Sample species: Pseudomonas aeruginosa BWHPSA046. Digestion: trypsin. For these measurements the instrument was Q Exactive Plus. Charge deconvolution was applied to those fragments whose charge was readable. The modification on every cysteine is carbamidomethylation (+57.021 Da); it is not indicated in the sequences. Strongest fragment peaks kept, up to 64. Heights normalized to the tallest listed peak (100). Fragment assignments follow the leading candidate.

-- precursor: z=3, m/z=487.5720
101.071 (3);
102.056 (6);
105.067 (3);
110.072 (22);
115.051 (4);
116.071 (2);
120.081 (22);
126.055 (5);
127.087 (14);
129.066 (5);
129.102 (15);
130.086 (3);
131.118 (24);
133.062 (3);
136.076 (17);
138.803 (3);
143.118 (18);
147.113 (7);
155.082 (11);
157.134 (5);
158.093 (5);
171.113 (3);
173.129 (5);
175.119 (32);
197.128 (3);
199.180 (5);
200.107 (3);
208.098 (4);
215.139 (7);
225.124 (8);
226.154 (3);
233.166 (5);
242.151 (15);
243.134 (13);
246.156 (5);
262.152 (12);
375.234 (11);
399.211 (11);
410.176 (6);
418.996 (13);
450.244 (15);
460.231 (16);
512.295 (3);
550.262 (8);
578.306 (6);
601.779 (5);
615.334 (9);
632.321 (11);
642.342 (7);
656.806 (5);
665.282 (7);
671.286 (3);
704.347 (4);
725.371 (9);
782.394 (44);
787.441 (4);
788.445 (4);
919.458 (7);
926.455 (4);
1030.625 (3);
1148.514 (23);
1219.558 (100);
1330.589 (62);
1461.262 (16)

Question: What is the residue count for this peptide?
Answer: 14 amino acid residues.

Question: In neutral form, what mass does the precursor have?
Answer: 1459.694 Da [(m/z − 1.00728) × 3].

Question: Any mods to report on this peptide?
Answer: No, there is none to report.

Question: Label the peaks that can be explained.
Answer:
* 175.119 = y1 +R
* 246.156 = y2 +A
* 450.244 = y4 +GF
* 578.306 = y5 +Q
* 725.371 = y6 +F
* 782.394 = y7 +G
* 919.458 = y8 +H
* 460.231 = y8++
* 1148.514 = y11 +GGD
* 1219.558 = y12 +A
* 242.151 = b2 +IQ
* 158.093 = y1-NH3
* 601.779 = y12-NH3++
* 1330.589 = y13-NH3
* 225.124 = b2-NH3
* 115.051 = internal GG
* 129.066 = internal AG
* 101.071 = imm Q
* 110.072 = imm H
* 120.081 = imm F

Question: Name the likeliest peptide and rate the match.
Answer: {"IQAGGDHGFQGFAR": "99%"}

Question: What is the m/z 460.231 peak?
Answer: m/z 460.231 is labelled y8++, which refers to the last 8 residues (HGFQGFAR), charge 2+.

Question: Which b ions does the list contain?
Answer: b2.

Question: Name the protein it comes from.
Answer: Esterase YqiA (PAERUG_P19_London_7_VIM_2_05_10_03027, A0A0F7R0R1), residues 190 to 203 (not unique: other genes encoding it, 6).